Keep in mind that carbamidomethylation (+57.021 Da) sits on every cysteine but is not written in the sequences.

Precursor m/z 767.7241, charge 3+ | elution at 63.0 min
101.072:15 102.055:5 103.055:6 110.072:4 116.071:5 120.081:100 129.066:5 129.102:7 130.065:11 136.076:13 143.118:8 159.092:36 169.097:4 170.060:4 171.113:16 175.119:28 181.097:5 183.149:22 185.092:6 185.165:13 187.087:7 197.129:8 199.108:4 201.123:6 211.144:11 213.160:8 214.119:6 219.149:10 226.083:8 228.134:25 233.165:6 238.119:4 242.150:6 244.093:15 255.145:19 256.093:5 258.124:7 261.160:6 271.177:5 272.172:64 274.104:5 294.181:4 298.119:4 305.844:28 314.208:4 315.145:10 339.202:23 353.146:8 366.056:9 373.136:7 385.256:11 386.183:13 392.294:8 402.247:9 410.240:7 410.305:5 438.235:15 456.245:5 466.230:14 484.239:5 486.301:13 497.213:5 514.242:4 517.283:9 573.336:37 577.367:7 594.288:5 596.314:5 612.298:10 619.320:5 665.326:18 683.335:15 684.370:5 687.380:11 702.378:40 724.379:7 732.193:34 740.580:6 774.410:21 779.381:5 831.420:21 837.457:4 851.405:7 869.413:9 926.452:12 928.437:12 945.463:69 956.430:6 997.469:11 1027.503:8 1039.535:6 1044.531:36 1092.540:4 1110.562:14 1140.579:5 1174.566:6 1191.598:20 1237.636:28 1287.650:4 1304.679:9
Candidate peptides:
#1 EGSPIQAWQLFVNEESTIPR (99%)
Modified residues: none; Chemical formula: C103H157N27O33; Precursor error: +2.9 ppm; Share of listed intensity explained: 66%; Bond coverage: 16 of 19; Protein's organism: Homo sapiens; Precursor neutral mass: 2300.150 Da; Order taken from the database: E1-S3, P4-I5
Identified fragments:
| m/z | ion |
|---|---|
| 120.08 | imm(F) |
| 945.46 | y8 |
| 272.17 | y2 |
| 702.38 | y6 |
| 573.34 | y5 |
| 1044.53 | y9 |
| 159.09 | imm(W) |
| 175.12 | y1 |
| 339.20 | int. PIQ |
| 183.15 | int. PI-CO |
| 831.42 | y7 |
| 1191.60 | y10 |
| 255.15 | y2-NH3 |
| 665.33 | b7-H2O |
| 683.34 | b7 |
| 244.09 | int. NE |
| 101.07 | imm(Q) |
| 466.23 | b5-H2O |
| 1110.56 | b10 |
| 486.30 | y4 |
| 386.18 | int. QAW |
| 928.44 | y8-NH3 |
| 385.26 | y3 |
| 211.14 | int. PI |
| 997.47 | b9 |
| 612.30 | b6 |
| 315.15 | int. WQ |
| 1304.68 | y11 |
| 869.41 | b8 |
| 1027.50 | y9-NH3 |
| 353.15 | b4-H2O |
| 226.08 | int. NE-H2O |
| 373.14 | int. NEE |
| 410.24 | int. PIQA |
| 851.41 | b8-H2O |
| 724.38 | int. PIQAWQ |
| 258.12 | int. AW |
| 214.12 | int. VN |
| 242.15 | int. IQ |
| 233.17 | int. LF-CO |
| 261.16 | int. LF |
| 185.09 | int. SP |
| 1174.57 | y10-NH3 |
| 594.29 | b6-H2O |
| 274.10 | b3 |
| 256.09 | b3-H2O |
| 684.37 | y6-H2O |
| 484.24 | b5 |
| 102.06 | a1 |
| 456.25 | a5 |
| 1287.65 | y11-NH3 |
| 514.24 | int. QAWQ |
| 1092.54 | b10-H2O |

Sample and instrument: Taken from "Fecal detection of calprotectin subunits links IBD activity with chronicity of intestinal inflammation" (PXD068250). This sample is of Homo sapiens origin. Digestion was done with trypsin. Acquisition details: instrument Orbitrap Eclipse, fragmentation HCD.